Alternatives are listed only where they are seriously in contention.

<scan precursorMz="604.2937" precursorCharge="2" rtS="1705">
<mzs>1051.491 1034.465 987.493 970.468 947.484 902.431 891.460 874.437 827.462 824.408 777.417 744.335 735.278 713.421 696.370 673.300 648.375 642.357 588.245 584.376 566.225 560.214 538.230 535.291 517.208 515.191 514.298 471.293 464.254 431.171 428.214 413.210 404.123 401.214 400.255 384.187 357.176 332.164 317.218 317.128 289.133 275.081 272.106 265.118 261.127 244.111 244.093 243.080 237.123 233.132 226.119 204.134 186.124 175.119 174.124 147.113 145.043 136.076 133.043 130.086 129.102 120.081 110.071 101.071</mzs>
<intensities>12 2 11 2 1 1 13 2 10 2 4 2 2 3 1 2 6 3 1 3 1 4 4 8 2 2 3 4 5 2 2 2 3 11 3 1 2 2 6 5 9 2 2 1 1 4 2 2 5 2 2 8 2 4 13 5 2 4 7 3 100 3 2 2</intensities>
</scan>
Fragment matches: 147.11: y1 +K, 204.13: y2 +G, 317.22: y3 +L, 464.25: y4 +M(ox), 535.29: y5 +A, 648.38: y6 +L, 777.42: y7 +E, 891.46: y8 +N, 1051.49: y9 +C(cam), 317.13: b2 +(cam)-VC(cam), 431.17: b3 +N, 560.21: b4 +E, 673.30: b5 +L, 744.34: b6 +A, 130.09: y1-NH3, 186.12: y2-H2O, 400.26: y4-CH4SO, 471.29: y5-CH4SO, 584.38: y6-CH4SO, 713.42: y7-CH4SO, 827.46: y8-CH4SO, 874.44: y8-NH3, 987.49: y9-CH4SO, 1034.47: y9-NH3, 129.10: a1, 289.13: a2, 233.13: internal-M(ox)L-CO, 244.09: internal-NE, 261.13: internal-M(ox)L, 275.08: internal-C(cam)N, 332.16: internal-LAM(ox), 357.18: internal-NEL, 404.12: internal-C(cam)NE, 428.21: internal-NELA, 517.21: internal-C(cam)NEL, 133.04: imm C(cam)
Peptide: (cam)-VC(cam)NELAM(ox)LGK [probable, 85%]; another sequence or form [outside chance, 15%]
Formula: C49H86N14O17S2; Monoisotopic mass: 1206.5737 Da; Error: -0.7 ppm; Intensity explained: 75%; Bonds covered: 9 of 9; From protein: Vitamin D-binding protein (Gc, P21614); Residues the ladder does not order: none

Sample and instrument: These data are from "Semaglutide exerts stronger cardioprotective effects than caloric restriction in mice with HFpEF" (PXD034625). Taxonomy: Mus musculus. Experimental condition: material: blood plasma. The sample was digested using trypsin. Ions fragmented via HCD.